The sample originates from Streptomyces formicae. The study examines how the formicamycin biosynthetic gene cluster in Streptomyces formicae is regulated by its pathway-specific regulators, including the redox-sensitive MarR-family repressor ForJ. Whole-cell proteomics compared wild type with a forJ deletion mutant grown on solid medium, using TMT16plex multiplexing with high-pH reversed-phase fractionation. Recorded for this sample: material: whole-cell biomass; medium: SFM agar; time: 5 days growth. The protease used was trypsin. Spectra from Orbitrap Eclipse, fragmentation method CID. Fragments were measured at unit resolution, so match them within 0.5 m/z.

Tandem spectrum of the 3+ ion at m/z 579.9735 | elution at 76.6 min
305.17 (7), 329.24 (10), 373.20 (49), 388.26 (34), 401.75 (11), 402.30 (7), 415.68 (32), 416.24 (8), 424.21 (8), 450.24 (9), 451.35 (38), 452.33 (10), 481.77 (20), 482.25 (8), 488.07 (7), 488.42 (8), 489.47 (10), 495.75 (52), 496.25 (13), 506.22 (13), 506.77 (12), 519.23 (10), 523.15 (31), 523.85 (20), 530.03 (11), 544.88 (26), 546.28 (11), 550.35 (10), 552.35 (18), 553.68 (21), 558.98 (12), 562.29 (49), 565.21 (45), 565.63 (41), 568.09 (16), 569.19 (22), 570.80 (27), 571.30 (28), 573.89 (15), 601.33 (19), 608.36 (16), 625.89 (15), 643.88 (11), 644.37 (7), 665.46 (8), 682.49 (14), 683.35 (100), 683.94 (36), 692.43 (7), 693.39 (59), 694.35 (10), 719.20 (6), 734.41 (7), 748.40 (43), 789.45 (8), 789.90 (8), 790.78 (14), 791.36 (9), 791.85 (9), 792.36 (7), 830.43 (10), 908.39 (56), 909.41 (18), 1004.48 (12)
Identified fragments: y_3 = 373.20; y_4 = 488.42; y_5 = 601.33; y_6 = 748.40; y_7 = 908.39; y_8 2+ = 523.15; b_3 = 546.28; b_4 = 693.39; b_5 = 830.43; b_5 2+ = 415.68; b_6 2+ = 495.75; b_7 2+ = 569.19; b_9 2+ = 683.35; a_4 = 665.46; b_4 iso1 = 694.35; y_7 iso1 = 909.41
Call: [TMTpro]-IAGFHC[Carbamidomethyl]FLDTPR, near certain
Calculated monoisotopic mass: 1736.8993 Da
Precursor error: -0.4 ppm
Bond coverage: 7 of 11
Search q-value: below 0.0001
Species: Streptomyces formicae
Observed mass: 1736.899 Da